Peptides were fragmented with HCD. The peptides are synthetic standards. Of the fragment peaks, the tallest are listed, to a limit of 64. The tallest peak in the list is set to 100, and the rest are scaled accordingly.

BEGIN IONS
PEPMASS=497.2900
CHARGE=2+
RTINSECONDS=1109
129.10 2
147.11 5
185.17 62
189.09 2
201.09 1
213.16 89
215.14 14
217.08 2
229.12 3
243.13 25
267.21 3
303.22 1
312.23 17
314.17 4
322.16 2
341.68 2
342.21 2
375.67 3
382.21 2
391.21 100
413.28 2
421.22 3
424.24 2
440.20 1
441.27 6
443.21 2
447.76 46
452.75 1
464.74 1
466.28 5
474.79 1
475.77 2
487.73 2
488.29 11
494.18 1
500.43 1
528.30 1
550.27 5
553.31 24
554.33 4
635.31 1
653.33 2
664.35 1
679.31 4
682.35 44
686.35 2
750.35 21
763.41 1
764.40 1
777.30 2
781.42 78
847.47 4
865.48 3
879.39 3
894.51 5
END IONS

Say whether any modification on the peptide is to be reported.
No modification to report.

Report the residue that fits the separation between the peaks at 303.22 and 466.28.
A gap of 163.06 fits tyrosine (Y), residue mass 163.06.

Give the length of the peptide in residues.
The peptide has 8 residues.

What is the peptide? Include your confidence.
  VLVESYRK [99%]

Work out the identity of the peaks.
129.10 -> y1-H2O, 147.11 -> y1, 185.17 -> a2, 189.09 -> internal ES-CO, 213.16 -> b2, 217.08 -> internal ES, 229.12 -> internal VE, 303.22 -> y2, 312.23 -> b3, 341.68 -> y5++, 342.21 -> internal LVE, 382.21 -> y6-H2O++, 391.21 -> y6++, 413.28 -> a4, 424.24 -> b7++, 441.27 -> b4, 447.76 -> y7++, 466.28 -> y3, 488.29 -> parent-H2O++, 528.30 -> b5, 553.31 -> y4, 664.35 -> y5-H2O, 682.35 -> y5, 763.41 -> y6-H2O, 781.42 -> y6, 847.47 -> b7, 894.51 -> y7

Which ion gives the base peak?
m/z 391.21 is due to y6++, that is, the last 6 residues (VESYRK), charge 2+.

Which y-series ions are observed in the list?
y1, y2, y3, y4, y5, y6 and y7.

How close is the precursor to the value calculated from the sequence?
From the calculated m/z, 497.2900, an error of 0.0 ppm follows.

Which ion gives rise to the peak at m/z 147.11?
The peak at m/z 147.11 is the ion y1, which here means the last residue (K), charge 1+.